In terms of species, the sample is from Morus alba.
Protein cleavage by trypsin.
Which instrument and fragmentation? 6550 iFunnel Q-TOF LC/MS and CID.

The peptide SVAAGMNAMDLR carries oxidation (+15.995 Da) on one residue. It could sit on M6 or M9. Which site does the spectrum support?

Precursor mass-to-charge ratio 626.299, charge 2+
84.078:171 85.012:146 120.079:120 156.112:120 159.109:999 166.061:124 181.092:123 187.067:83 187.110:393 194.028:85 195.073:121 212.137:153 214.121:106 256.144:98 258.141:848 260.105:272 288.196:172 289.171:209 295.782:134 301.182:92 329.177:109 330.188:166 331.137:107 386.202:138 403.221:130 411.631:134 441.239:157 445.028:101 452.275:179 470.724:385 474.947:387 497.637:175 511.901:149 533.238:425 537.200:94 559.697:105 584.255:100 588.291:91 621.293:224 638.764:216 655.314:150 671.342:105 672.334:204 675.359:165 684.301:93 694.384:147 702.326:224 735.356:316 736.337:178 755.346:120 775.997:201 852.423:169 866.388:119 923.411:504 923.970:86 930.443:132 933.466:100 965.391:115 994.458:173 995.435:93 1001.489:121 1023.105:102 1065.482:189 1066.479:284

The answer is M9, corresponding to SVAAGMNAM[Oxidation]DLR. Evidence: y5 at 621.293 and y6 at 735.356. Fits M9. Does not fit M6.

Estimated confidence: 90%
Fragment assignments: 187.110 b2 | 258.141 b3 | 260.105 AGM internal | 329.177 b4 | 386.202 b5 | 533.238 y10²⁺ | 621.293 y5 | 684.301 b8-H2O | 702.326 b8 | 735.356 y6 | 866.388 y7 | 923.411 y8 | 930.443 y9-CH4SO | 994.458 y9 | 1001.489 y10-CH4SO | 1065.482 y10